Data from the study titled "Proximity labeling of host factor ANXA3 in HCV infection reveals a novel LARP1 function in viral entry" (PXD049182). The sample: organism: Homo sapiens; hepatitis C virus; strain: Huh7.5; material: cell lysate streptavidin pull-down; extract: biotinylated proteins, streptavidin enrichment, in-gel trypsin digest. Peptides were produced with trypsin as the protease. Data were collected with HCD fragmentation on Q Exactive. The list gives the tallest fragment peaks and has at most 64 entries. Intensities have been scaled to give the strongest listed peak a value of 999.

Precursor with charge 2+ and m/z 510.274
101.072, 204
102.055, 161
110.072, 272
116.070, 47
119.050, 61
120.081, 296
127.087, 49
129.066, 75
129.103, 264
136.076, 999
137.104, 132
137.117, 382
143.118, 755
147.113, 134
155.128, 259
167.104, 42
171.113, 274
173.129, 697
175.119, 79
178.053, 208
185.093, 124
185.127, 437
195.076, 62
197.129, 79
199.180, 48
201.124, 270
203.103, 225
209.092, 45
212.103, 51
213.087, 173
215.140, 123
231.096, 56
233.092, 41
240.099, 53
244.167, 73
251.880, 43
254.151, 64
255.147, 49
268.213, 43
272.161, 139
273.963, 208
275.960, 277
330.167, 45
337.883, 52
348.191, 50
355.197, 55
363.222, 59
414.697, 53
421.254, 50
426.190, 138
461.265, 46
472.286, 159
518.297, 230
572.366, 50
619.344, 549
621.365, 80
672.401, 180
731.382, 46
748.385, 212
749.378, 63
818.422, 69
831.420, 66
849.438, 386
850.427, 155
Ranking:
1. GLTETGLYR(+10.01): 0.99
Mods: a heavy SILAC label on R9; Monoisotopic mass: 1018.5323 Da; Bond coverage: 6 of 8; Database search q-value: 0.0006
Labelled peaks:
imm. E: 102.06
imm. Y: 136.08
a2+: 143.12
b2+: 171.11
y1+: 185.13
a3+: 244.17
b3-H2O+: 254.15
b3+: 272.16
y2+: 348.19
y4+: 518.30
y5+: 619.34
y6+: 748.39
y7-H2O+: 831.42
y7+: 849.44